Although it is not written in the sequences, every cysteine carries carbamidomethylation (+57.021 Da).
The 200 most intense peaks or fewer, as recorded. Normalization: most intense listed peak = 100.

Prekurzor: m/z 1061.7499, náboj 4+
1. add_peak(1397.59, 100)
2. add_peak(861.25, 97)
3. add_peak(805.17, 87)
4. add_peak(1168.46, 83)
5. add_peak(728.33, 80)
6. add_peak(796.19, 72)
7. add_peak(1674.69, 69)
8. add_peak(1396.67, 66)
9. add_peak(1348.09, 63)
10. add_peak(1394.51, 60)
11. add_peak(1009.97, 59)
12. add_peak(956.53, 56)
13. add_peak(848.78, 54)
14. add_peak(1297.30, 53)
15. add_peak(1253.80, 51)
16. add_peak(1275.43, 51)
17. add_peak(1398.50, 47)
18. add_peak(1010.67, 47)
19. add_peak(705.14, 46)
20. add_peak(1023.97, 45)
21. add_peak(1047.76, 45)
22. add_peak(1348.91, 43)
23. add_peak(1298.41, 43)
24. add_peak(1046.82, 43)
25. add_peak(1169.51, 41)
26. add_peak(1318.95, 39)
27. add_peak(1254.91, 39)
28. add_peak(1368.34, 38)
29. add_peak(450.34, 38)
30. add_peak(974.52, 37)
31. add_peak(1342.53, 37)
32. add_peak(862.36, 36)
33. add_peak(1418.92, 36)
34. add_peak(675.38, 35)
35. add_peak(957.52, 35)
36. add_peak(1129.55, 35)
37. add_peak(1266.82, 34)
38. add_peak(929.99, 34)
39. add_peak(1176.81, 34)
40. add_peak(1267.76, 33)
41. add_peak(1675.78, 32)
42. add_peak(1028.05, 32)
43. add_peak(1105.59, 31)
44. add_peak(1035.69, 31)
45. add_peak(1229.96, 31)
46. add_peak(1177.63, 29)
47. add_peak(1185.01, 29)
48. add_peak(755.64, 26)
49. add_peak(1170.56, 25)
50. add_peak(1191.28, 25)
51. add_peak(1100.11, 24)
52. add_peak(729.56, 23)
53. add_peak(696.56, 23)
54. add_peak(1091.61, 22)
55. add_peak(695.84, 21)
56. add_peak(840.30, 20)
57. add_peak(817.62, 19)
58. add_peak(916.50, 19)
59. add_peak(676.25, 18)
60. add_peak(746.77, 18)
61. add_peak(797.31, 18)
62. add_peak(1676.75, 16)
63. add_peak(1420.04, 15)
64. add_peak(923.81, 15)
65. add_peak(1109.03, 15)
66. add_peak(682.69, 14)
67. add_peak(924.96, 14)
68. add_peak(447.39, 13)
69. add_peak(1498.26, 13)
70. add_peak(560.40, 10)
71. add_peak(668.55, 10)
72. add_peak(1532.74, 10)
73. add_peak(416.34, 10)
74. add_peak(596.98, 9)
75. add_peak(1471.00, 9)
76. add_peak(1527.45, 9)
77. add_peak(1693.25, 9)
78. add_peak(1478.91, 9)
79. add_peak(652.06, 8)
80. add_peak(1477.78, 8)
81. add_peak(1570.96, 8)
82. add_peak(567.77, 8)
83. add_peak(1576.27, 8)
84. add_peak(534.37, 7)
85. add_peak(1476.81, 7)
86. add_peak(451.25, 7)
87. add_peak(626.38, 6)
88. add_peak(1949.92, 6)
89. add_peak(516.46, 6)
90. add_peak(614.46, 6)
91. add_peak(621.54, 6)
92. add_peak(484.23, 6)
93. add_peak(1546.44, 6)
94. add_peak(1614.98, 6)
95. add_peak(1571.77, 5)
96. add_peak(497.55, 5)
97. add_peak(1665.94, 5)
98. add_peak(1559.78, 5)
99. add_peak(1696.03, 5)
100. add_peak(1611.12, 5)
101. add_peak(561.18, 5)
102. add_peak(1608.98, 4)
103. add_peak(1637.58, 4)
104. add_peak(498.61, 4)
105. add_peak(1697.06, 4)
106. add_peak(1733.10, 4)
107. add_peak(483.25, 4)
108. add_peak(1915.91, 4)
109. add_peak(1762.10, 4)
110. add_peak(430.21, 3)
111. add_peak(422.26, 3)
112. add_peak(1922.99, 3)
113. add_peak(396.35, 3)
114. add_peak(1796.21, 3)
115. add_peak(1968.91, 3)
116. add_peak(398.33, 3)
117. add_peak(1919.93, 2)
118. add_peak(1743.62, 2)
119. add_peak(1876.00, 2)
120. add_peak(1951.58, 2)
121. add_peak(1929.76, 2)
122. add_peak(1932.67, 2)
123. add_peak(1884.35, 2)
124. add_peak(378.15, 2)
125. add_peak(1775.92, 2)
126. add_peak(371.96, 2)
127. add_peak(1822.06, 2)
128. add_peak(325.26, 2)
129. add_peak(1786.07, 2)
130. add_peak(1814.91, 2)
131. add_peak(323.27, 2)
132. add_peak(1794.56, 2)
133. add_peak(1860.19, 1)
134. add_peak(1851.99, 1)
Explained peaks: no assignments
Plausible peptides: not identified

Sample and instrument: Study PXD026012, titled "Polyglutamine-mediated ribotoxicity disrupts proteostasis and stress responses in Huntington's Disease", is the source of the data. Species in the dataset: Homo sapiens and Mus musculus. Conditions of this sample: method: CID, ion trap MS/MS peak list (MaxQuant). The digest was prepared with trypsin. Low-resolution MS/MS; allow 0.5 m/z on fragment masses.